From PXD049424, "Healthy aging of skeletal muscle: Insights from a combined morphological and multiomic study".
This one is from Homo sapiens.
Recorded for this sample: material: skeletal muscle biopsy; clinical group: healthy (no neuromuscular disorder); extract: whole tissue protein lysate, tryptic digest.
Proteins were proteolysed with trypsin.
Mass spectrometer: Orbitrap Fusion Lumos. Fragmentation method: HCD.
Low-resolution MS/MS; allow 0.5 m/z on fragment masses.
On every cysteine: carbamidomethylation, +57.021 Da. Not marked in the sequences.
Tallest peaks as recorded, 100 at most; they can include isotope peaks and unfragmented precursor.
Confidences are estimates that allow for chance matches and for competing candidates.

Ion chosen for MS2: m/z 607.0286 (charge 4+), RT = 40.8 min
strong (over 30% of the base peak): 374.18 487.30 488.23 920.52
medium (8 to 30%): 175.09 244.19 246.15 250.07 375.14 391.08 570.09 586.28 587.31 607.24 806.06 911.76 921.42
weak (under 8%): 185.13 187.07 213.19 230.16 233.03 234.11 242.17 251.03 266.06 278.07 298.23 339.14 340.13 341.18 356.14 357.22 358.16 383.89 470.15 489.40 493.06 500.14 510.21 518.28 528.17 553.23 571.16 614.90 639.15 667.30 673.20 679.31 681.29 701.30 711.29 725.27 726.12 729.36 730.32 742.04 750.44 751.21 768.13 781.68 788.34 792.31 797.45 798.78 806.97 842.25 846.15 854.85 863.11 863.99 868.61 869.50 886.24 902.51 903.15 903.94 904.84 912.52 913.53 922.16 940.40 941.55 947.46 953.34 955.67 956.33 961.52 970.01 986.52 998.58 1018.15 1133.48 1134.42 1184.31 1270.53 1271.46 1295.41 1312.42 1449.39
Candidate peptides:
- NYLHQWMCHPDQNDVIQAR (prob. 99%)
Molecular formula: C104H153N33O31S2 | Theoretical neutral mass: 2424.0852 Da | Precursor error: +0.1 ppm | Backbone bonds with an ion: 13 of 18 | Protein match: Nebulin (NEB, P20929) | Residues: 6026-6044
Identified fragments: 487.30 = y4, 920.52 = b14^2+, 374.18 = y3, 488.23 = y4 iso1, 250.07 = a2, 586.28 = y5, 175.09 = y1, 246.15 = y2, 806.06 = b12^2+, 391.08 = b3, 244.19 = y4^2+, 911.76 = b14-18^2+ or b14-17^2+, 375.14 = y3 iso1, 970.01 = b15^2+, 1270.53 = b9, 278.07 = b2, 1271.46 = b9 iso1, 701.30 = y6, 528.17 = b4, 792.31 = y13^2+, 356.14 = y3-18, 1133.48 = b8, 510.21 = b4-18